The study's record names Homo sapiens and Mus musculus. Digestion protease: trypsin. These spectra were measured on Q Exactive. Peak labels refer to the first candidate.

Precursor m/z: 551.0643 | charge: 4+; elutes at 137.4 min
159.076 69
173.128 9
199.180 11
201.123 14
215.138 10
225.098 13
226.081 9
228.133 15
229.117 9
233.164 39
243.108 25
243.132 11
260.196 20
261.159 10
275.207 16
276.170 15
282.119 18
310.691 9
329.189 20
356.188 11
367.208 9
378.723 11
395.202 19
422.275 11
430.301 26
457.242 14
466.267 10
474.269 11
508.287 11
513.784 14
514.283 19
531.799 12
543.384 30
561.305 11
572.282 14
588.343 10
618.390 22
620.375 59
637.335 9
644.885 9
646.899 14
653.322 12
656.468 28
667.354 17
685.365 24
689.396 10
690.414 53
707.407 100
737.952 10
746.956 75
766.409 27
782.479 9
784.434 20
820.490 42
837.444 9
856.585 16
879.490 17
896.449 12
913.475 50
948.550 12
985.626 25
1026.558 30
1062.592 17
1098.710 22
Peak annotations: 173.128 internal LS-CO; 201.123 internal LS; 215.138 internal EL-CO; 225.098 internal SH; 228.133 internal LN; 229.117 internal VE; 233.164 a_2; 243.108 internal NQ; 243.132 internal EL; 261.159 b_2; 275.207 y_2; 276.170 internal FK; 310.691 y_5^2+; 422.275 y_3; 457.242 b_8^2+; 466.267 y_8-NH3^2+; 474.269 internal PTFK; 513.784 b_9^2+; 531.799 y_9^2+; 572.282 b_5; 588.343 y_10^2+; 620.375 y_5; 644.885 y_11^2+; 667.354 b_6-H2O; 685.365 b_6; 689.396 y_6-H2O; 707.407 y_6; 784.434 b_7; 820.490 y_7; 913.475 b_8; 948.550 y_8; 1026.558 b_9; 1062.592 y_9
Sequences that fit:
1. FLSHSLVELLNQISPTFKK | 0.99
Monoisotopic mass: 2200.2256 Da
Error: +1.1 ppm
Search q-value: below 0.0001
Order not shown by the fragments: F1-L2, S3-S5, P15-T16